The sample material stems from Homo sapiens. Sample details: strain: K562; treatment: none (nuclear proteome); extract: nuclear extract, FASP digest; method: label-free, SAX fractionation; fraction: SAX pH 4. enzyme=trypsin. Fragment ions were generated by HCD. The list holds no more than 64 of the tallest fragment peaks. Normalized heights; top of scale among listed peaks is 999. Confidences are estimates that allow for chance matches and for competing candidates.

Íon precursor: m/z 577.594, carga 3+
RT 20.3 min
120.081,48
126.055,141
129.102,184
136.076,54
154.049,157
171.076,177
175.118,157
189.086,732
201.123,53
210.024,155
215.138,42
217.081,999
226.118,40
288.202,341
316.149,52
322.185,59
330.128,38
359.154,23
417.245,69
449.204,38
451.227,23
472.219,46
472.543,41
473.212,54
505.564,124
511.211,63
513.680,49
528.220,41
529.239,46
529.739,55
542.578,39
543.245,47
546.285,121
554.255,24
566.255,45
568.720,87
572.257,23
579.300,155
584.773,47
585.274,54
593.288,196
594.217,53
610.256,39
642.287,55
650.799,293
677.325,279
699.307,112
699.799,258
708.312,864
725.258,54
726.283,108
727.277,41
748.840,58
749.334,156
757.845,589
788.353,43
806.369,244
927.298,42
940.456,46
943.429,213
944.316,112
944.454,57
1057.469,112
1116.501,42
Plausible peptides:
#1 SEVN(deam)DKNHEMEEIR: very strong, 99%
Chemical formula: C69H111N21O29S
Monoisotopic mass: 1729.7577 Da
Bond coverage: 12 of 13
Measured neutral mass: 1729.760 Da
Matched peaks:
217.081,b2
708.312,y11(2+)
189.086,a2
757.845,y12(2+)
288.202,y2
650.799,y10(2+)
677.325,y5
699.799,y11-NH3(2+)
806.369,y6
943.429,y7
593.288,y9(2+)
175.118,y1
749.334,y12-NH3(2+)
505.564,y12(3+)
546.285,y4
1057.469,y8
699.307,y11-H2O(2+)
417.245,y3
748.840,y12-H2O(2+)
642.287,y10-NH3(2+)
529.739,y8(2+) isotope
585.274,y9-NH3(2+) isotope
316.149,b3
584.773,y9-NH3(2+)
529.239,y8(2+)
472.219,y7(2+)
472.543,y11(3+)
330.128,VN(deam)D internal
359.154,N(deam)DK internal